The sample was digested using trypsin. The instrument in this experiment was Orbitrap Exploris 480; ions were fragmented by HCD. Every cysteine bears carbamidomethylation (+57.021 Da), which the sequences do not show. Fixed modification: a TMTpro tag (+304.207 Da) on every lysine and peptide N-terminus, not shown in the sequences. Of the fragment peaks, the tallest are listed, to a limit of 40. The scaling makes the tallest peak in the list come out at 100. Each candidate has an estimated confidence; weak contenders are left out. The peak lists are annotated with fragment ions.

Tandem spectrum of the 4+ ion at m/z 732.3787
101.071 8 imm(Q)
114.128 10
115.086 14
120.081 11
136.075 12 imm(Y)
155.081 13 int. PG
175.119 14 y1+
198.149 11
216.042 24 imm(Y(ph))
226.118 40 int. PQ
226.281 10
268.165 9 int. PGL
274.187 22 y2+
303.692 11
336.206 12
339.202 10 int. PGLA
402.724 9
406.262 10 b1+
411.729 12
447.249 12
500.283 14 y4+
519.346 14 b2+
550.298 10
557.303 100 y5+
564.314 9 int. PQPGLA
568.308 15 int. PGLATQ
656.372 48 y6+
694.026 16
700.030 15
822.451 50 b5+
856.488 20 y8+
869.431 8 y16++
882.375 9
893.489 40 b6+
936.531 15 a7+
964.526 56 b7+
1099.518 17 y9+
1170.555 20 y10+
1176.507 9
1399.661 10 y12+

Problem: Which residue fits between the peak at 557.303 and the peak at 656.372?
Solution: The residue matching the gap of 99.069 is valine (V), residue mass 99.068.

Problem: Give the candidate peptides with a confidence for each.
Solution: TLSTDAAPQPGLATQAY(ph)SLVGPEVR
Assignment confidence: 0.99
Lower-ranked matches: none close

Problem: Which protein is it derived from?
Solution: CXADR-like membrane protein (CLMP, Q9H6B4), residues 317 to 341.

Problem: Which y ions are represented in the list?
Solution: y1, y2, y4, y5, y6, y8, y9, y10, y12 and y16.

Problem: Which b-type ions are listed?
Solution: b1, b2, b5, b6 and b7.